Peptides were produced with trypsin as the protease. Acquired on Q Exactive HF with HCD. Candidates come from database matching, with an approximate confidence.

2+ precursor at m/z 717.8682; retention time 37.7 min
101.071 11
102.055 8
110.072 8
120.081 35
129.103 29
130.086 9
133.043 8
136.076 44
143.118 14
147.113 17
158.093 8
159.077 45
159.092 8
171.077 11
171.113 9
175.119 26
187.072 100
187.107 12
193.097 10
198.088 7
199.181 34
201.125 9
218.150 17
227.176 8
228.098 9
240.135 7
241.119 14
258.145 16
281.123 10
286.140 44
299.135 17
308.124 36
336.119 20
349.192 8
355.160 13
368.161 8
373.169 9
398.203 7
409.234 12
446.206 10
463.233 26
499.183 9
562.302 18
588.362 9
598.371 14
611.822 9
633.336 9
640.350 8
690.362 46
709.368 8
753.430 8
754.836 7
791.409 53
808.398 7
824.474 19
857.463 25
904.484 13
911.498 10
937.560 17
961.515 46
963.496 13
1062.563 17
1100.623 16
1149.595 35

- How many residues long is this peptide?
  15 amino acid residues.

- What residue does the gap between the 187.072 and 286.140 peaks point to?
  Gap: 99.068 | Match: valine (V) | Residue mass: 99.068

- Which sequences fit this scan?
  DAVSTGLTGAVNMAK
How sure: almost certain

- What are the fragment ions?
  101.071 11 unknown
102.055 8 unknown
110.072 8 unknown
120.081 35 unknown
129.103 29 y1-18
130.086 9 y1-17
133.043 8 unknown
136.076 44 unknown
143.118 14 int. AV-28
147.113 17 y1
158.093 8 unknown
159.077 45 a2
159.092 8 unknown
171.077 11 unknown
171.113 9 int. AV
175.119 26 unknown
187.072 100 b2
187.107 12 int. VS
193.097 10 unknown
198.088 7 unknown
199.181 34 unknown
201.125 9 y2-17
218.150 17 y2
227.176 8 unknown
228.098 9 unknown
240.135 7 unknown
241.119 14 unknown
258.145 16 a3
281.123 10 unknown
286.140 44 b3
299.135 17 unknown
308.124 36 unknown
336.119 20 unknown
349.192 8 y3
355.160 13 b4-18
368.161 8 unknown
373.169 9 b4
398.203 7 unknown
409.234 12 unknown
446.206 10 y4-17
463.233 26 y4
499.183 9 unknown
562.302 18 y5
588.362 9 unknown
598.371 14 unknown
611.822 9 unknown
633.336 9 y6
640.350 8 unknown
690.362 46 y7
709.368 8 unknown
753.430 8 unknown
754.836 7 unknown
791.409 53 y8
808.398 7 unknown
824.474 19 unknown
857.463 25 unknown
904.484 13 unknown
911.498 10 unknown
937.560 17 unknown
961.515 46 y10
963.496 13 unknown
1062.563 17 y11
1100.623 16 unknown
1149.595 35 y12